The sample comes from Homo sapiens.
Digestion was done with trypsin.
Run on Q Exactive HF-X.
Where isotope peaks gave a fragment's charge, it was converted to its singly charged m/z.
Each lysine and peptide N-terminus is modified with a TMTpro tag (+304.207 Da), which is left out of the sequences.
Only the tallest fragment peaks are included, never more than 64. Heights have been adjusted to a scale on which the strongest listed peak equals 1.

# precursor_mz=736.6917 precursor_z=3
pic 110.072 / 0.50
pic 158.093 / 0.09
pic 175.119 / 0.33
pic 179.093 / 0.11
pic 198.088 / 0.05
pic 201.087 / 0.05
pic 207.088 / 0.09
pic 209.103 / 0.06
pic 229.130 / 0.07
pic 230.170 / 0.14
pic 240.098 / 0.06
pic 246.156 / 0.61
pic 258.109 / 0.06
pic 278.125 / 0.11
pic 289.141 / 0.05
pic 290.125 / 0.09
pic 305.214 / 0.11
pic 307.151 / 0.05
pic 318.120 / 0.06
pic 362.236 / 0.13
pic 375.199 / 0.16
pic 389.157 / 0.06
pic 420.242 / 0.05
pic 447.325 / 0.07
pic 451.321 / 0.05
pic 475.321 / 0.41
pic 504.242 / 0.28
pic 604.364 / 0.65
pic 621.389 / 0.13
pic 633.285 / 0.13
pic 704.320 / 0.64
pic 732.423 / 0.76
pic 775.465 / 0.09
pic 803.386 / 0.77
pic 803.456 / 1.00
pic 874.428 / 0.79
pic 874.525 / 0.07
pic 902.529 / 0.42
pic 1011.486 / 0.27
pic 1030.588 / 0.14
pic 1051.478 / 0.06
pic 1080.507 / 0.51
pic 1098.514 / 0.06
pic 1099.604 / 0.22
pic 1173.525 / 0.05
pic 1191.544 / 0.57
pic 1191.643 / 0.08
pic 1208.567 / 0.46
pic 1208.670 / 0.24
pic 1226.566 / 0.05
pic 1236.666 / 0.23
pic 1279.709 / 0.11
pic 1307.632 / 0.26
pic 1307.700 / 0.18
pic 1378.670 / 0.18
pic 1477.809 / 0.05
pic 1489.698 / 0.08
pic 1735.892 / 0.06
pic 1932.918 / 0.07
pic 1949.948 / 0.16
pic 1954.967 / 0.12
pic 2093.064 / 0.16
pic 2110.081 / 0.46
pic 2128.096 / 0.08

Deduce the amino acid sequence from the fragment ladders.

The neutral mass is 2207.053 Da for the 3+ precursor at m/z 736.6917.

y ladder from the C-terminus, baseline water + proton = 19.018:
y1 175.119: +156.101 = R
y2 246.156: +71.037 = A
y3 375.199: +129.043 = E
y4 504.242: +129.043 = E
y5 633.285: +129.043 = E
y6 704.320: +71.035 = A
y7 803.386: +99.066 = V
y8 874.428: +71.042 = A
y9 1011.486: +137.058 = H
Delta mass, final y ion to intact peptide (MH+): 1196.57 = a stretch of undetermined residues

b fragments, read from the N-terminus, starting with one proton (1.007):
b1 362.236: +361.229 = G with the terminal +304.21
b2 475.321: +113.085 = L/I
b3 604.364: +129.043 = E
b4 732.423: +128.059 = Q
b5 803.456: +71.033 = A
b6 902.529: +99.073 = V
b7 1030.588: +128.059 = Q

Given the precursor mass, the b ion at 1030.588 and the y ion at 1011.486 break bonds that are 166.99 apart: S(+79.97)

GIEQAVQS(ph)HAVAEEEAR is the matched peptide, and its calculated mass is 2207.054 Da. The masses do not tell L from I, so that choice is not read from the ladders.

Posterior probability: 99%
Fragment matches: 110.072 (imm H); 158.093 (y1-NH3); 175.119 (y1); 201.087 (int(AE)); 209.103 (int(HA)); 229.130 (y2-NH3); 240.098 (int(EQ-H2O)); 246.156 (y2); 258.109 (int(EQ)); 305.214 (whole tag); 362.236 (b1); 375.199 (y3); 447.325 (a2); 475.321 (b2); 504.242 (y4); 604.364 (b3); 633.285 (y5); 704.320 (y6); 732.423 (b4); 775.465 (a5); 803.386 (y7); 803.456 (b5); 874.428 (y8); 902.529 (b6); 1011.486 (y9); 1030.588 (b7); 1080.507 (y10-H3PO4); 1099.604 (b8-H3PO4); 1208.567 (y11-H3PO4); 1236.666 (b9-H3PO4); 1307.632 (y12-H3PO4); 1307.700 (b10-H3PO4); 1378.670 (y13-H3PO4); 1477.809 (b12-H3PO4); 1735.892 (b14-H3PO4)